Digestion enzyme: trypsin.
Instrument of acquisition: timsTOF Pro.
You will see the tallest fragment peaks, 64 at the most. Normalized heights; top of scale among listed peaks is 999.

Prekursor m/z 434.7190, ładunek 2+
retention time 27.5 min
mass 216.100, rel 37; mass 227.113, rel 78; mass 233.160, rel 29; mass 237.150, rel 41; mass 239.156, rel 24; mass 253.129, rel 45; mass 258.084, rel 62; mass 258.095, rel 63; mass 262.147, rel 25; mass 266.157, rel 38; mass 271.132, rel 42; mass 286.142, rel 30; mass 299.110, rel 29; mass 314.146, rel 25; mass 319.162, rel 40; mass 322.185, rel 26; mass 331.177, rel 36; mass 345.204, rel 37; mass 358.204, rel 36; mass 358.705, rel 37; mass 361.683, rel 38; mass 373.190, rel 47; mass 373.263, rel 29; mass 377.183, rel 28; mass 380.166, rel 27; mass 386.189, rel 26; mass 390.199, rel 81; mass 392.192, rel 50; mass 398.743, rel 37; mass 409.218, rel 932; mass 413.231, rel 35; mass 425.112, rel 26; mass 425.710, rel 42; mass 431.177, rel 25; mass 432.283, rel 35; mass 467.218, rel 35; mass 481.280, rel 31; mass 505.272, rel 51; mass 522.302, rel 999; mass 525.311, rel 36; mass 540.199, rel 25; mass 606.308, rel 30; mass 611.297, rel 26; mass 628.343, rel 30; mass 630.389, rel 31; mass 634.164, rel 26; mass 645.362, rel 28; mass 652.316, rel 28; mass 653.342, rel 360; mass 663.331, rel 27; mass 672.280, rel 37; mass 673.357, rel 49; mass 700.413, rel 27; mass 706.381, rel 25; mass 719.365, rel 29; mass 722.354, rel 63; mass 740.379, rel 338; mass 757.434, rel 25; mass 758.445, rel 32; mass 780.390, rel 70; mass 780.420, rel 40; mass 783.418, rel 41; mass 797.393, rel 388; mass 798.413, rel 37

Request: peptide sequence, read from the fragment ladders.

Precursor neutral mass is 867.423 Da (m/z 434.7190, charge state 2+).

Series: y; read from: C-terminus; start: water plus a proton (19.018):
y2 262.147: +243.129 = a gap (could be D + K, or R + S, in either order)
y3 409.218: +147.071 = F
y4 522.302: +113.084 = L/I
y5 653.342: +131.040 = M
y6 740.379: +87.037 = S
y7 797.393: +57.014 = G
Whole peptide (MH+) minus the last y ion: 71.04 = A

Putting the steps together: AGSMLF<gap 243.129>. This is not a full sequence. Read L as L or I.

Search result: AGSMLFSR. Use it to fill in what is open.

243.129 = SR (calculated 243.133)
The whole peptide comes to 867.427 Da, against 867.423 measured.

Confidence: 0.99
Fragment ions: 262.147 y2, 409.218 y3, 522.302 y4, 653.342 y5, 740.379 y6, 797.393 y7, 216.100 b3, 392.192 y3-NH3, 505.272 y4-NH3, 722.354 y6-H2O, 361.683 y6-H2O²⁺, 390.199 y7-H2O²⁺, 425.710 parent-H2O²⁺